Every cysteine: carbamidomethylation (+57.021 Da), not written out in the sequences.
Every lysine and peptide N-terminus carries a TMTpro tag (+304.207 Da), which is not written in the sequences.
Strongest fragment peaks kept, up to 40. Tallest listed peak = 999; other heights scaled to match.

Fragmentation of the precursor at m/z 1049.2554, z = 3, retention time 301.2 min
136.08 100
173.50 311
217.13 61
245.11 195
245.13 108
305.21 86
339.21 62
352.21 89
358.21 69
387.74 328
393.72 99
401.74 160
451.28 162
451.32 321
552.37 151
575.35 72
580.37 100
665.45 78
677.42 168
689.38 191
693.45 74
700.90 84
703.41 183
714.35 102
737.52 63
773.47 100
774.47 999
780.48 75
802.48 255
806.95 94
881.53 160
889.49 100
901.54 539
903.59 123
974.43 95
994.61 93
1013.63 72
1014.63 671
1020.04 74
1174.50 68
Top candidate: KIWCFGPDGTGPNILTDITK (99%)
Theoretical neutral mass: 3144.7463 Da
Explained intensity: 18%
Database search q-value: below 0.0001
Taxon: Mus musculus
Observed mass: 3144.744 Da
Fragment annotation: 451.32 is y1 +K, 552.37 is y2 +T, 665.45 is y3 +I, 780.48 is y4 +D, 881.53 is y5 +T, 994.61 is y6 +L, 737.52 is b1 +K, 700.90 is b6^2, 806.95 is b8^2 +PD, 1020.04 is b13^2, 305.21 is cleaved tag

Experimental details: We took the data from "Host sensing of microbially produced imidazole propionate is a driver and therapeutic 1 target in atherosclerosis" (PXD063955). Sampled organism(s): Mus musculus. The peptides come from proteins digested with trypsin. MS instrument: Orbitrap Fusion | fragmentation: HCD.